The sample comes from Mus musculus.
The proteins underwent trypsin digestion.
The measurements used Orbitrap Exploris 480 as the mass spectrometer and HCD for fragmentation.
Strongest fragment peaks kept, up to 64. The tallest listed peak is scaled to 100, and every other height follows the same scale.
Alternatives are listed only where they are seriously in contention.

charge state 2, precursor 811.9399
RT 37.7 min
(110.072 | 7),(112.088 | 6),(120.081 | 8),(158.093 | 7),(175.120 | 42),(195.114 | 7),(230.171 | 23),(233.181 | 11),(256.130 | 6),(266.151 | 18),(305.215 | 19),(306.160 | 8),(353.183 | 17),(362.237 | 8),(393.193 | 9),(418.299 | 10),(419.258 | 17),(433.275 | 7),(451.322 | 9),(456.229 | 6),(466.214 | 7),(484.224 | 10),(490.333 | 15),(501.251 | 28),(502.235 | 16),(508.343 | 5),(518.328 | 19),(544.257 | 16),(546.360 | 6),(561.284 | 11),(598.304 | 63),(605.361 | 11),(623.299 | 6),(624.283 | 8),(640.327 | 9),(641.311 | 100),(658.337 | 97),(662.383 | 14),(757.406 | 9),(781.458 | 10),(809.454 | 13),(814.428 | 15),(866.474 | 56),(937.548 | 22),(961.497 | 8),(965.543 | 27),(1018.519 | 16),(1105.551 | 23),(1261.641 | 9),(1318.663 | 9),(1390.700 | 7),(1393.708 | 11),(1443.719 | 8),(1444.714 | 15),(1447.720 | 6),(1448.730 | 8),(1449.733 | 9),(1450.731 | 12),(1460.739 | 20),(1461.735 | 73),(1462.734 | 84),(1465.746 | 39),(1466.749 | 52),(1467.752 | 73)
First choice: [TMTpro]-GGVSGFGVPPASMR - 99%
Chemical formula: C65[13C]7H116N18[15N]2O20S
Theoretical neutral mass: 1621.8571 Da
Precursor error: +5.0 ppm
Stretches of unproven order: P10-A11
What each peak is: {"112.088": "immonium R-NH3", "120.081": "immonium F", "158.093": "y(1)-NH3", "175.120": "y(1)", "195.114": "internal PP", "256.130": "internal PAS", "266.151": "internal PPA", "305.215": "whole tag", "306.160": "y(2)", "353.183": "internal PPAS", "362.237": "b(1)", "393.193": "y(3)", "419.258": "b(2)", "484.224": "internal PPASM", "490.333": "a(3)", "501.251": "y(10)-NH3++", "518.328": "b(3)", "544.257": "y(5)-NH3", "561.284": "y(5)", "605.361": "b(4)", "640.327": "y(6)-H2O", "641.311": "y(6)-NH3", "658.337": "y(6)", "662.383": "b(5)", "757.406": "y(7)", "781.458": "a(6)", "809.454": "b(6)", "814.428": "y(8)", "866.474": "b(7)", "937.548": "a(8)", "961.497": "y(9)", "965.543": "b(8)", "1018.519": "y(10)", "1105.551": "y(11)", "1261.641": "y(13)"}